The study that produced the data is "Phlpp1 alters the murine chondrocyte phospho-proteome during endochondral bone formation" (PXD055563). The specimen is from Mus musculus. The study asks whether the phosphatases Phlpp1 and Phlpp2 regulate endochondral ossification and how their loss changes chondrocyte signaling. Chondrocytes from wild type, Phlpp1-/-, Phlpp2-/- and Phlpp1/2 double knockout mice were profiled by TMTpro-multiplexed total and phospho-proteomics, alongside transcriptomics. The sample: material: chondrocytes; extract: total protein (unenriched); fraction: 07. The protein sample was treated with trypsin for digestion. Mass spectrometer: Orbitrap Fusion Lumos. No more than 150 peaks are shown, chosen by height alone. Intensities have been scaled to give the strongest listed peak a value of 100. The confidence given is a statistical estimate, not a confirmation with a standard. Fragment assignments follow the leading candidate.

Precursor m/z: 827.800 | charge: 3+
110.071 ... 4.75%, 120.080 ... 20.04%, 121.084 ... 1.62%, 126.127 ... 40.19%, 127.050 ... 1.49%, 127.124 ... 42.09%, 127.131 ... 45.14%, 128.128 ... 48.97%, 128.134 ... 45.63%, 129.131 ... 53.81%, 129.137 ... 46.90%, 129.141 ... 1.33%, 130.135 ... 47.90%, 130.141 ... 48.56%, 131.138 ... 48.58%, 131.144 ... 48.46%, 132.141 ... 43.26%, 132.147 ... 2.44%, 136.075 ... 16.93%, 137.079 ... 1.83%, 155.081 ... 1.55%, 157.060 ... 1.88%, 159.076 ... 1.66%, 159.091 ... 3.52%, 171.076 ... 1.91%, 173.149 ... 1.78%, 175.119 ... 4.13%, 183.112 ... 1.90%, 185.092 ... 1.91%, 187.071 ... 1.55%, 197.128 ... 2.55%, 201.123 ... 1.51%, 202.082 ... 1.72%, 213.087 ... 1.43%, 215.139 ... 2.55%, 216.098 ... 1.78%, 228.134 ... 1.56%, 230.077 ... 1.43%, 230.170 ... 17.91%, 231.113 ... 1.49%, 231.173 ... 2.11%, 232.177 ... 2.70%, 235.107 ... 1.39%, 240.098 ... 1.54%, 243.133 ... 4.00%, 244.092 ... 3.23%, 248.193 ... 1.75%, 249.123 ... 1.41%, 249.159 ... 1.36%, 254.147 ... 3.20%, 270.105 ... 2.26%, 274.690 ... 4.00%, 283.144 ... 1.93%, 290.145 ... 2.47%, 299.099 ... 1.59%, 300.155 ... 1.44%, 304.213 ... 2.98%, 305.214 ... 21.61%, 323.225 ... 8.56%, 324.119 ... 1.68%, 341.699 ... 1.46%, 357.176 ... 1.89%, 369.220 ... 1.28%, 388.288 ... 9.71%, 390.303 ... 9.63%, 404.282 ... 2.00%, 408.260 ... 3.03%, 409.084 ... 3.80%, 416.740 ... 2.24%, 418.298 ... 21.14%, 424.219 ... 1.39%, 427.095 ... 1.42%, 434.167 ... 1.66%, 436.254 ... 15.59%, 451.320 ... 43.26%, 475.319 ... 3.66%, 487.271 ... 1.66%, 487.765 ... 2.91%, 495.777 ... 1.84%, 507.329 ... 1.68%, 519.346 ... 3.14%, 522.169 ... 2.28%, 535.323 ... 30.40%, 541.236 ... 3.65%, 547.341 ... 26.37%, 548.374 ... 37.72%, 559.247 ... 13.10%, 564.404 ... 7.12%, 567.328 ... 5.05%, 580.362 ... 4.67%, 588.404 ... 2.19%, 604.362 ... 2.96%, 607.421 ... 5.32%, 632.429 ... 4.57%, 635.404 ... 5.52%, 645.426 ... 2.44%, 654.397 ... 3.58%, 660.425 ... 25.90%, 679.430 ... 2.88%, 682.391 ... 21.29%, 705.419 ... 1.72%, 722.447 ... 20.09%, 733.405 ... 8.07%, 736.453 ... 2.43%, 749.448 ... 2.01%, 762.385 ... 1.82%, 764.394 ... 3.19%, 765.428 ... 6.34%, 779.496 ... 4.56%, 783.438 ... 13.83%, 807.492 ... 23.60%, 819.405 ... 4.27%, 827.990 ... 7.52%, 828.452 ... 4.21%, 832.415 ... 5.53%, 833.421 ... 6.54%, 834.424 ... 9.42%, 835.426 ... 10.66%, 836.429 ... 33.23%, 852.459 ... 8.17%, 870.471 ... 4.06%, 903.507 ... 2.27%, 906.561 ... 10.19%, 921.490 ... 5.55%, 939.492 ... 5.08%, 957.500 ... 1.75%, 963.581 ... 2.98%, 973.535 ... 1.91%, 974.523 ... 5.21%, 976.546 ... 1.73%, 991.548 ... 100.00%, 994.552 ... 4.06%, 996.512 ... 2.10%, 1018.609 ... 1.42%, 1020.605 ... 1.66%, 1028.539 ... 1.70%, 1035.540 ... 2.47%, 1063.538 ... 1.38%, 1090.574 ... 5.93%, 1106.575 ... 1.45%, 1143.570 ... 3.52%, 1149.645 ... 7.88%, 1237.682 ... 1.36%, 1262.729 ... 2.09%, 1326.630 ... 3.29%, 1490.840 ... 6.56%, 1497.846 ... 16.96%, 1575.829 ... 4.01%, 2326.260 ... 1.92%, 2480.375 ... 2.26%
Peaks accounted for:
- y1 +K(+304.21), 451.320
- y2 +R, 607.421
- y2^2, 304.213
- y3 +D, 722.447
- y6 +PGD, 991.548
- y7 +D, 1106.575
- y12, 1575.829
- b1 +(+304.21)-I, 418.298
- b2 +E, 547.341
- b3 +L, 660.425
- b4 +F, 807.492
- b5 +V, 906.561
- b6 +G, 963.581
- b7 +G, 1020.605
- b8 +E, 1149.645
- b9 +L, 1262.729
- b11 +ID, 1490.840
- y3-NH3, 705.419
- y6-H2O, 973.535
- y6-NH3, 974.523
- y6-H2O^2, 487.271
- y6-NH3^2, 487.765
- a1, 390.303
- a2, 519.346
- a3, 632.429
- a4, 779.496
- PG internal, 155.081
- GE-CO internal, 159.076
- DP-CO internal, 185.092
- GE internal, 187.071
- DP internal, 213.087
- EL-CO internal, 215.139
- EL internal, 243.133
- GGE internal, 244.092
- GEL internal, 300.155
- GGEL internal, 357.176
- PGDDR internal, 541.236
- Imm-F, 120.080
- intact tag, 305.214
- reporter ion, 126.127
- reporter ion, 127.124
- reporter ion, 127.131
- reporter ion, 128.128
- reporter ion, 128.134
- reporter ion, 129.131
- reporter ion, 129.137
- reporter ion, 129.141
- reporter ion, 130.135
- reporter ion, 130.141
- reporter ion, 131.138
- reporter ion, 131.144
- reporter ion, 132.141
- reporter ion, 132.147
- Imm-F isotope, 121.084
Interpretation: (+304.21)-IELFVGGELIDPGDDRK(+304.21)
Match confidence: confident, 99%
PTMs: a TMTpro tag on the N-terminus and a TMTpro tag on K17; Calculated mass: 2480.3772 Da; Cleavages seen: 14 of 16; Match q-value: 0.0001; Protein: Ubiquitin carboxyl-terminal hydrolase 9X (Usp9x, P70398); Location: 932-948; Precursor neutral mass: 2480.378 Da